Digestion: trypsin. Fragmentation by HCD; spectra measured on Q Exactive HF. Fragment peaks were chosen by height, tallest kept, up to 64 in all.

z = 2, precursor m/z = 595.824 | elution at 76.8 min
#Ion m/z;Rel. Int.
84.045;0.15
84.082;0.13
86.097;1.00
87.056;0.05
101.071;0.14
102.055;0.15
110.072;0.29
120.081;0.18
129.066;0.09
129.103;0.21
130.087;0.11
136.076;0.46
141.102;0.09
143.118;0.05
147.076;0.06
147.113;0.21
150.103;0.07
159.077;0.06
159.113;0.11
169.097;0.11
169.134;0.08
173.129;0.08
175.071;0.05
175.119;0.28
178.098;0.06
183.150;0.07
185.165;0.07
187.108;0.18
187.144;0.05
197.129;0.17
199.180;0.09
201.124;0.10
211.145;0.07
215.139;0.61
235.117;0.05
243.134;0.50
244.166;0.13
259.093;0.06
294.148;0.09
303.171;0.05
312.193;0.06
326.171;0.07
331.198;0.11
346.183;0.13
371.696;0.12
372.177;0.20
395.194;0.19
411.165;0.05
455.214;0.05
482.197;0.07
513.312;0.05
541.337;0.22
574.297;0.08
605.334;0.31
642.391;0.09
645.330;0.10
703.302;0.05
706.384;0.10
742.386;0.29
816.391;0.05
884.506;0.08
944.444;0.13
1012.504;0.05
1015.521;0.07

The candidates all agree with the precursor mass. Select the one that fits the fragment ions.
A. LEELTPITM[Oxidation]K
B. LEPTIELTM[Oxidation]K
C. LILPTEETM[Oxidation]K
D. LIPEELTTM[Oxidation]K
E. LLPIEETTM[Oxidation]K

Pick A, LEELTPITM[Oxidation]K. How many b and y ions match? 8 for A, 4 for B, 3 for C, 3 for D and 3 for E.

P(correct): 99%
Marked peaks: [(84.05, "E-H2O immonium"), (84.08, "K-NH3 immonium"), (86.10, "L/I immonium"), (102.06, "E immonium"), (129.10, "y1-H2O"), (130.09, "y1-NH3"), (147.11, "y1"), (215.14, "a2"), (243.13, "b2"), (294.15, "y2"), (303.17, "y5++"), (312.19, "internal LTP"), (331.20, "y3-CH4SO"), (372.18, "b3"), (395.19, "y3"), (541.34, "y5-CH4SO"), (605.33, "y5"), (706.38, "y6"), (884.51, "y8-CH4SO")]